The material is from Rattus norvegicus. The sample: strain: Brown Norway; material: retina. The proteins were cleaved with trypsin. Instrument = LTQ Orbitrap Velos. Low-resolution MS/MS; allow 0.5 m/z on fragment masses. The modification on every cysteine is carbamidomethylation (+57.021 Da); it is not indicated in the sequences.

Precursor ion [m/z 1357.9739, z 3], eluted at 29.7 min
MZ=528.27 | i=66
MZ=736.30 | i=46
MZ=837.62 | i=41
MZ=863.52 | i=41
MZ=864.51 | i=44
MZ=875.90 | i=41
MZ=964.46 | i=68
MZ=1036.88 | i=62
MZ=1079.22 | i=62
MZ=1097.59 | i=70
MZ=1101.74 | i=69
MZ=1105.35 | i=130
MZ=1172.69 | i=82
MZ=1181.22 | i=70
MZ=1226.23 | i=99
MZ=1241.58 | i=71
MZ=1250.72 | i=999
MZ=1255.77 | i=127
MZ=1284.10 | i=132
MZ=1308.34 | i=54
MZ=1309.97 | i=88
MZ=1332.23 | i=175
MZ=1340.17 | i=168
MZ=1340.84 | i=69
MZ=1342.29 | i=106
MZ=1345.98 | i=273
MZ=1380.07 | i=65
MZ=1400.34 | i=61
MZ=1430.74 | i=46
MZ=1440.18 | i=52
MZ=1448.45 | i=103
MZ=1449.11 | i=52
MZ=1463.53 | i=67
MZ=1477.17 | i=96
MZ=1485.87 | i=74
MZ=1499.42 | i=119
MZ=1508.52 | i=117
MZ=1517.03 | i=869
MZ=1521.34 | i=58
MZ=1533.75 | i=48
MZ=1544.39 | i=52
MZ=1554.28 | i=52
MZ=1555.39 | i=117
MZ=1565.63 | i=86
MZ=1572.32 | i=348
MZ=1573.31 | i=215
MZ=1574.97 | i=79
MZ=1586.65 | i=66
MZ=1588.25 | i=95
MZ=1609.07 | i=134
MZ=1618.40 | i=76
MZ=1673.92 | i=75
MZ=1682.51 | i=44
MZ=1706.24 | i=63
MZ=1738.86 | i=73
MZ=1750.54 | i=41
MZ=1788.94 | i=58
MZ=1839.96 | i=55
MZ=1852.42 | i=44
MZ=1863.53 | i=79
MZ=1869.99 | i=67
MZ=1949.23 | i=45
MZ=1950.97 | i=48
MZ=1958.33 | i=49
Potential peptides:
1. GFQYVLESDHHSGDYKHFREWGSHAHTFQVQSVR [99%]
Calculated mass: 4070.8949 Da
Precursor error: +1.2 ppm
Matched intensity: 56%
Bonds covered: 15 of 33
Source protein: Beta-crystallin A4 (Cryba4, P56374)
Taxon: Rattus norvegicus
Fragment matches: 863.52 y7, 964.46 y8, 1079.22 y27+++, 1105.35 y18++, 1172.69 y10, 1250.72 y20++, 1284.10 y32-H2O+++, 1308.34 y21++, 1309.97 b21++, 1380.07 y23++, 1400.34 b12, 1448.45 y24++, 1477.17 b25-H2O++, 1508.52 y25-H2O++ or y25-NH3++, 1517.03 y25++, 1565.63 y26-H2O++, 1572.32 b14, 1573.31 b14 isotope, 1574.97 y26++, 1609.07 y27-H2O++, 1618.40 y27++, 1788.94 y30++, 1949.23 b33++